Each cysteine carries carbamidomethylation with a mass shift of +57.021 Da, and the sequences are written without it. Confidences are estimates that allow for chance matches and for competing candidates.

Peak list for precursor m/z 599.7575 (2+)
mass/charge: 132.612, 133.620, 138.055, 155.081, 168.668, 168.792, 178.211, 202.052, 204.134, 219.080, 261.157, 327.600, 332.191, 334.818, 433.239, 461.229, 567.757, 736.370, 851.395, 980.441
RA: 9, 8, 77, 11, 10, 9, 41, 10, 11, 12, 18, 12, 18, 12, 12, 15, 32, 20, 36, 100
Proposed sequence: AM(ox)EDMTATAGGK
Confidence in the match: 99%
PTMs: oxidation on M2; Share of listed intensity explained: 57%; Bonds covered: 7 of 11; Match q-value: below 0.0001; Observed mass: 1197.500 Da; Order taken from the database: A1-M2, M5-A7, G11-K12
Peak identities: 155.081 b2-CH4SO; 204.134 y2; 219.080 b2; 261.157 y3; 332.191 y4; 433.239 y5; 567.757 parent-CH4SO++; 736.370 y8; 851.395 y9; 980.441 y10

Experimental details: The study covers Spodoptera frugiperda and Trichoplusia ni. Recorded for this sample: strain: High Five; material: cells; extract: tryptic peptides, high pH reversed-phase prefractionated; method: MaxQuant Andromeda peak list, HCD FTMS. Proteins were subjected to digestion with trypsin. Fragment m/z values are singly charged equivalents where a charge could be assigned, and as recorded otherwise.